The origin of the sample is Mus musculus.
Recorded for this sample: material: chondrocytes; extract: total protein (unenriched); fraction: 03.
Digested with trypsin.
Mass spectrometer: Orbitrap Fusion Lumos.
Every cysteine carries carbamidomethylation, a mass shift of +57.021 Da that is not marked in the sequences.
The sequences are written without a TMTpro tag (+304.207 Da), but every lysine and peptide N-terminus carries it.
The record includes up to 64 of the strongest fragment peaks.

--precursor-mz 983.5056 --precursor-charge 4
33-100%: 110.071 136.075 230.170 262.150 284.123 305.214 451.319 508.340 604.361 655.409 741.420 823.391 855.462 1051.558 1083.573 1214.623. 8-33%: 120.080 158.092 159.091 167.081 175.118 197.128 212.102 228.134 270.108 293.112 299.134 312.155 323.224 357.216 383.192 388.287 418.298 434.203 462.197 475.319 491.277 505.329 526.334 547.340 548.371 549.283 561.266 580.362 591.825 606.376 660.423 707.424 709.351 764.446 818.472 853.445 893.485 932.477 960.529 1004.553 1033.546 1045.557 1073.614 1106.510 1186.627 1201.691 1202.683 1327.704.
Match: SLTTGETGYIPSNYVAPVDSIQAEEWYFGK
ID confidence: 90%
Molecular formula: C168[13C]14H270N36[15N]4O56 | Theoretical neutral mass: 3929.9860 Da | Error: +1.8 ppm | Intensity explained: 41% | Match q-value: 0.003 | Organism: Mus musculus | Neutral mass: 3929.993 Da
Ion assignments: y1 at 451.319; y2 at 508.340; y3 at 655.409; y4 at 818.472; y5 at 1004.553; b2 at 505.329; b3 at 606.376; b4 at 707.424; b5 at 764.446; b6 at 893.485; b8 at 1051.558; b9 at 1214.623; b10 at 1327.704; b8-H2O at 1033.546; a9 at 1186.627; int. PSN at 299.134; int. PVD at 312.155; int. APVD at 383.192; int. PSNY at 462.197; int. PSNYV at 561.266; imm F at 120.080; imm Y at 136.075; imm W at 159.091; whole tag at 305.214